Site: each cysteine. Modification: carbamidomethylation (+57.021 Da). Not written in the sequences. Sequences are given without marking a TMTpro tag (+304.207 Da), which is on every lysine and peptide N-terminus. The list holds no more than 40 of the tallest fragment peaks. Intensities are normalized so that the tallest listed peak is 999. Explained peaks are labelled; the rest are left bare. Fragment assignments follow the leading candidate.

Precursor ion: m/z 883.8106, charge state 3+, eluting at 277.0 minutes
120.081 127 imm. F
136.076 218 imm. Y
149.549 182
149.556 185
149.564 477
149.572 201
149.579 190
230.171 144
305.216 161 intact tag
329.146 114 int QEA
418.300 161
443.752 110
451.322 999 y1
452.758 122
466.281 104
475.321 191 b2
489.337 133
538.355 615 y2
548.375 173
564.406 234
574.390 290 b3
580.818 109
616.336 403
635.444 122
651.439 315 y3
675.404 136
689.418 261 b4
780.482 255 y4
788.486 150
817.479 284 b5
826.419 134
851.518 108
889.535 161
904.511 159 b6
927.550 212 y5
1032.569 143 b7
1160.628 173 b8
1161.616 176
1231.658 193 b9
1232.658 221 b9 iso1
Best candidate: GIVDQSQQAYQEAFEISK
Est. probability: 90%
Mods: only the fixed ones
Elemental formula: C105[13C]14H187N25[15N]4O38
Error: +5.9 ppm
Bonds covered: 13 of 17
Taxon: Mus musculus
Measured neutral mass: 2648.410 Da
Order not fixed by the main ion series: G1-I2, Y10-A13

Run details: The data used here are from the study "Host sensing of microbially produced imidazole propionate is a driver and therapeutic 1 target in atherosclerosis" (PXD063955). Source organism: Mus musculus. Proteins were cut into peptides with trypsin. Peptides were fragmented with HCD and the spectra were recorded on Orbitrap Fusion.